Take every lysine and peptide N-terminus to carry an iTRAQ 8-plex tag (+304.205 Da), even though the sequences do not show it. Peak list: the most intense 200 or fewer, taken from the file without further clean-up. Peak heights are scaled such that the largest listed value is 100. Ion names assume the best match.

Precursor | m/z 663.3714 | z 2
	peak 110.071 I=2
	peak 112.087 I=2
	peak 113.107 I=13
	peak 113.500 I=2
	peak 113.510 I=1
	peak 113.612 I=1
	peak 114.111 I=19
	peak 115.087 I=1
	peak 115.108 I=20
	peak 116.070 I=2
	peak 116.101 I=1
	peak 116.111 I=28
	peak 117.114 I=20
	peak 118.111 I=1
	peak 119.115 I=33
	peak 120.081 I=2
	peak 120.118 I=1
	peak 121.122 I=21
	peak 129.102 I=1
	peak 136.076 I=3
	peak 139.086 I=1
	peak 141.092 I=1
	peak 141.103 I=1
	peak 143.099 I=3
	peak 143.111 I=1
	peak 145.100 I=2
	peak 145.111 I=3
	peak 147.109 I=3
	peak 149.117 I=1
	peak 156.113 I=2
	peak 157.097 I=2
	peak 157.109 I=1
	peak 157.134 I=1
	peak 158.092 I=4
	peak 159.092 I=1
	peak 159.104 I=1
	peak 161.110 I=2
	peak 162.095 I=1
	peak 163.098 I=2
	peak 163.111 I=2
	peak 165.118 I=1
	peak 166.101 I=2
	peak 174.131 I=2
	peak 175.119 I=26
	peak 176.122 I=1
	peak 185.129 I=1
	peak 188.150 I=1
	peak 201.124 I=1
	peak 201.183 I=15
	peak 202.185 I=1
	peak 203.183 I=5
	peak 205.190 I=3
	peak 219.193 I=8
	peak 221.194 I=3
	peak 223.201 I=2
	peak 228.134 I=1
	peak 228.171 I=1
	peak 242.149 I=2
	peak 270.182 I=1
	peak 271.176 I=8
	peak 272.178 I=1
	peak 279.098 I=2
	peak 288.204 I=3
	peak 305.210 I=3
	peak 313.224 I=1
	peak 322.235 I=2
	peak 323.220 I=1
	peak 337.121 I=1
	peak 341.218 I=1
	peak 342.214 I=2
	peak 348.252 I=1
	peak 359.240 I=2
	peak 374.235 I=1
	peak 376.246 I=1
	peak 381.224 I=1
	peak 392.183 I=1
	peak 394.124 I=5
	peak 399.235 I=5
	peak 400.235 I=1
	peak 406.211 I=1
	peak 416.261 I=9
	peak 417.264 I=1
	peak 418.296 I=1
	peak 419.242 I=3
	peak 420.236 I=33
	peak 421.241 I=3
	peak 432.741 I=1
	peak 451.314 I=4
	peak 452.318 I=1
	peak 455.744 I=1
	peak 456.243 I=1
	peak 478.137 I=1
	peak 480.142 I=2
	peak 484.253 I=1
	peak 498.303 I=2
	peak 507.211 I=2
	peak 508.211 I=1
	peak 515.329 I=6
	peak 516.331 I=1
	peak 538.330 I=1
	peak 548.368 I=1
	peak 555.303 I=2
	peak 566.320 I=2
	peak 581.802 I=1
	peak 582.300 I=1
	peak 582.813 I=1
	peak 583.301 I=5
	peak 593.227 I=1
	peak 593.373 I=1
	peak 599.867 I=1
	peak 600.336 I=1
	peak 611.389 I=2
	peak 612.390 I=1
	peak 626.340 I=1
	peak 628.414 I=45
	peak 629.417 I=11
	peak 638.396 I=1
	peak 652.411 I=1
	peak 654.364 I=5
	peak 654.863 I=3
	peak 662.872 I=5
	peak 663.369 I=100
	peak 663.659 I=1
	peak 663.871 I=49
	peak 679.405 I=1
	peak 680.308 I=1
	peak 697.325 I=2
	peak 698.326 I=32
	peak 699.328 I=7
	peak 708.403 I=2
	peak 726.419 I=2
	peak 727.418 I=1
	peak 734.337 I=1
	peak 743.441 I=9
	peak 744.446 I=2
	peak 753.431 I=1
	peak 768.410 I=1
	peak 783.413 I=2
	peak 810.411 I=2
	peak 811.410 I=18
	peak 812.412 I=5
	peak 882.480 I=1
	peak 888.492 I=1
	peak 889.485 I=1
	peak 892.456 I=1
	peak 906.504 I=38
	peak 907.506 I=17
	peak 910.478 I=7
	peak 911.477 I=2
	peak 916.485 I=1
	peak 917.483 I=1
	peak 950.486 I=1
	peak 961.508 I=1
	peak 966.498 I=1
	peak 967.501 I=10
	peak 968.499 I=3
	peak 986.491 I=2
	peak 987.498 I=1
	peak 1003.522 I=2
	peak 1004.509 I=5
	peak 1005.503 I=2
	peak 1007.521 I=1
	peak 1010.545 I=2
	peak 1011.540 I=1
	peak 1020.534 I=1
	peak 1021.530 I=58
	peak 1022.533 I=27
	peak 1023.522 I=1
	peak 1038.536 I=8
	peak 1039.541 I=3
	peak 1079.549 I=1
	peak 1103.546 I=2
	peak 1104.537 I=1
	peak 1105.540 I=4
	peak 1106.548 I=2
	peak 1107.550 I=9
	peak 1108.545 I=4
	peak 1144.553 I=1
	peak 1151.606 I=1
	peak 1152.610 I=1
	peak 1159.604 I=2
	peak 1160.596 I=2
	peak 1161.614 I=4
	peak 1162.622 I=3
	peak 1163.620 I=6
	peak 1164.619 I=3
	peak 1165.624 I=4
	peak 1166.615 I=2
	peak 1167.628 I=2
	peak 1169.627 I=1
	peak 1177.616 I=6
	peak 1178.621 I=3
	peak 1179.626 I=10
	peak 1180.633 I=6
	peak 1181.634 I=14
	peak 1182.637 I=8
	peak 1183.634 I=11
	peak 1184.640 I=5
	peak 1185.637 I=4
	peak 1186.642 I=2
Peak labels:
y1 +R	175.119
y2 +L	288.204
y3 +A	359.240
y4 +G	416.261
y5 +V	515.329
y6 +L	628.414
y7 +D	743.441
y8 +Y	906.504
b1 +D	420.236
b2 +Y	583.301
b3 +D	698.326
b4 +L	811.410
b5 +V	910.478
b6 +G	967.501
b7 +A	1038.536
y1-H2O	157.109
y1-NH3	158.092
y2-NH3	271.176
y3-NH3	342.214
y4-NH3	399.235
y5-NH3	498.303
y6-NH3	611.389
y7-NH3	726.419
y8-H2O	888.492
b7-H2O	1020.534
a2	555.303
a4	783.413
a5	882.480
a7	1010.545
precursor-H2O 2+	654.364
precursor 2+	663.369
int. VG-CO	129.102
int. VG	157.097
int. AL-CO	157.134
int. AL	185.129
int. VGA	228.134
int. GAL	242.149
int. LVG	270.182
int. YD	279.098
int. LVGA	341.218
int. YDL	392.183
imm(R-NH3)	112.087
imm(Y)	136.076
tag ion	305.210
reporter	113.107
reporter	114.111
reporter	115.108
reporter	116.101
reporter	116.111
reporter	117.114
reporter	118.111
reporter	119.115
reporter	120.118
reporter	121.122
y1 isotope	176.122
y2-NH3 isotope	272.178
y4-NH3 isotope	400.235
y4 isotope	417.264
b1 isotope	421.241
y5 isotope	516.331
y6-NH3 isotope	612.390
y6 isotope	629.417
precursor-H2O 2+ isotope	654.863
precursor 2+ isotope	663.871
b3 isotope	699.328
y7-NH3 isotope	727.418
y7 isotope	744.446
b4 isotope	812.412
y8 isotope	907.506
b5 isotope	911.477
b6 isotope	968.499
a7 isotope	1011.540
b7 isotope	1039.541
Assignment: DYDLVGALR (firm)
Modifications: only the fixed ones | Chemical formula: C52[13C]7H96N15[15N]O18 | Intensity explained: 65% | Bonds covered: 8 of 8 | From protein: Serpin family D member 1 (SERPIND1, F6R4P6) | Residues: 469-477 | Organism: Bos taurus | Neutral mass: 1324.728 Da

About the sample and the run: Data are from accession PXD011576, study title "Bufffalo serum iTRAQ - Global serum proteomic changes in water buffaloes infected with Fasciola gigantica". Origin (species): Bos taurus. Sample conditions: material: serum; extract: abundant protein depletion (ProteoMiner), tryptic peptides. Digestion protease: trypsin. Spectra were recorded on LTQ Orbitrap using HCD fragmentation.